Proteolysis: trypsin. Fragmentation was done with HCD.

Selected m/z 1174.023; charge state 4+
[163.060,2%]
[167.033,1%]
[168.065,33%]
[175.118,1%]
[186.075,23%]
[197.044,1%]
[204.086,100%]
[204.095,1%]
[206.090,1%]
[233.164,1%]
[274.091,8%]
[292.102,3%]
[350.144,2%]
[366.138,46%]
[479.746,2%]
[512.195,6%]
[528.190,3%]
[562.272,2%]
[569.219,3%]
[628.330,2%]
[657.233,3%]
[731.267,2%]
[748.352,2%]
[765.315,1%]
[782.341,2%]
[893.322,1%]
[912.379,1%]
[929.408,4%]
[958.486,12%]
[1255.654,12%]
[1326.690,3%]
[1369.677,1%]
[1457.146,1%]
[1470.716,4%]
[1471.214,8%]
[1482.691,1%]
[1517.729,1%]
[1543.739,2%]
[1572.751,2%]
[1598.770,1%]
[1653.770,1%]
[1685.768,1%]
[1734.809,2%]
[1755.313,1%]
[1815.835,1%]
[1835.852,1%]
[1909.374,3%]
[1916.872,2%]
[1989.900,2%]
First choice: NPNNDQVFPNGTLAPSIPIWGGSWR, glycosylated (about 1956 Da of glycan, composition uncertain) - 0.90
Observed mass: 4692.063 Da
Assigned peaks:
y1	175.118
y5	562.272
y6	748.352
y8	958.486
y8^2+	479.746
y11	1255.654
y11^2+	628.330
y12	1326.690
b7	782.341
b8	929.408
b14	1482.691
b7-17	765.315
b8-17	912.379
oxonium HexNAc-2H2O	168.065
oxonium HexNAc-H2O	186.075
oxonium HexNAc	204.086
oxonium HexHexNAc	366.138
oxonium HexHexNAcFuc	512.195
oxonium Hex2HexNAc	528.190
Y1^2+	1470.716
Y1+Fuc^2+	1543.739
Y1^2+ iso1	1471.214